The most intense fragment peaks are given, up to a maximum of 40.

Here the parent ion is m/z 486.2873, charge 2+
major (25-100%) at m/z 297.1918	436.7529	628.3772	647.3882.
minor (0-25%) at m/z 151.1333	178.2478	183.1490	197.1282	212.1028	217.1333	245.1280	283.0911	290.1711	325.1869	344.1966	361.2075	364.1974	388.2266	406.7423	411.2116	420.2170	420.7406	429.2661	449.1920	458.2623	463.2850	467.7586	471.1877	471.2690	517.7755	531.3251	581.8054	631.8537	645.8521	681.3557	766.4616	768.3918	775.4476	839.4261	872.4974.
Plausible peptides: {"VPFPRVGSL": 0.99}
Modifications: none
Chemical formula: C46H74N12O11
Explained intensity: 32%
Bond coverage: 5 of 8
Source protein: Decreased expression in renal and prostate cancer protein (DERPC, P0CG12)
Observed mass: 970.560 Da
Order not fixed by the main ion series: R5-S8
Fragment annotation:
m/z 531.3251: y5
m/z 628.3772: y6
m/z 775.4476: y7
m/z 388.2266: y7++
m/z 872.4974: y8
m/z 436.7529: y8++
m/z 197.1282: b2
m/z 344.1966: b3
m/z 420.7406: b8++
m/z 290.1711: b5-H2O++

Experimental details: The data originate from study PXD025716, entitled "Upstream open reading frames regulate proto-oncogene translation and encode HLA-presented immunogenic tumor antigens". The sample originates from Homo sapiens. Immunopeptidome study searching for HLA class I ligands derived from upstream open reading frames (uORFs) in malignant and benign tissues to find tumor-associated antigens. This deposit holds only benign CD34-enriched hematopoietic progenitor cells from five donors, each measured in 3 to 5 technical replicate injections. Sample conditions: material: CD34-enriched hematopoietic progenitor cells from mobilized blood; clinical group: benign (no hematological malignancy); extract: HLA class I peptides (W6/32 immunoaffinity); method: nano-LC-MS/MS, Orbitrap Fusion Lumos, CID, positive. No protease was used to prepare these peptides. Fragmentation used: CID.